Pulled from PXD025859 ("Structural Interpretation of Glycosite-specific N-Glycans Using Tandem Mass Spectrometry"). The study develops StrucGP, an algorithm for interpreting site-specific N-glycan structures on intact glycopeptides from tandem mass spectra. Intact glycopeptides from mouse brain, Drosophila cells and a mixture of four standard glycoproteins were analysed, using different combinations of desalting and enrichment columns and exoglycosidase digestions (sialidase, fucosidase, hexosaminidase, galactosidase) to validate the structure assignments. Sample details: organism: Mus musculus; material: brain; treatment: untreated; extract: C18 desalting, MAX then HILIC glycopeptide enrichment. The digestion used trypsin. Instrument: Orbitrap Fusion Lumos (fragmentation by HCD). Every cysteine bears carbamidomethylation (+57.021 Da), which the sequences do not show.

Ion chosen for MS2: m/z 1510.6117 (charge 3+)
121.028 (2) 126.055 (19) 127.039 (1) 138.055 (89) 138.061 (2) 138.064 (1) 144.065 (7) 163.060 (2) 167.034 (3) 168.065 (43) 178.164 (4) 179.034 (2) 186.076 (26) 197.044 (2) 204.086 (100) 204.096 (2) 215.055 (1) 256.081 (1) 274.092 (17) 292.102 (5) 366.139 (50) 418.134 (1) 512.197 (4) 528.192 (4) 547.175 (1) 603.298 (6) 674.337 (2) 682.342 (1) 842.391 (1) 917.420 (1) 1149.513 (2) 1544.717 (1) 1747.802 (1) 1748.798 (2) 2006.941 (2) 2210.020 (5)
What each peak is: 603.298 y5, 674.337 y6, 917.420 y8, 1149.513 y10, 138.055 HexNAc fragment, 144.065 HexNAc fragment, 168.065 HexNAc-2H2O, 186.076 HexNAc-H2O, 204.086 HexNAc, 274.092 NeuAc-H2O, 292.102 NeuAc, 366.139 HexHexNAc, 528.192 Hex2HexNAc, 2006.941 Y0, 2210.020 Y1
Plausible peptides:
1) AVISMLNETMNEAPEETK, glycosylated (about 2523 Da of glycan, composition uncertain) [0.90]
Neutral mass: 4528.813 Da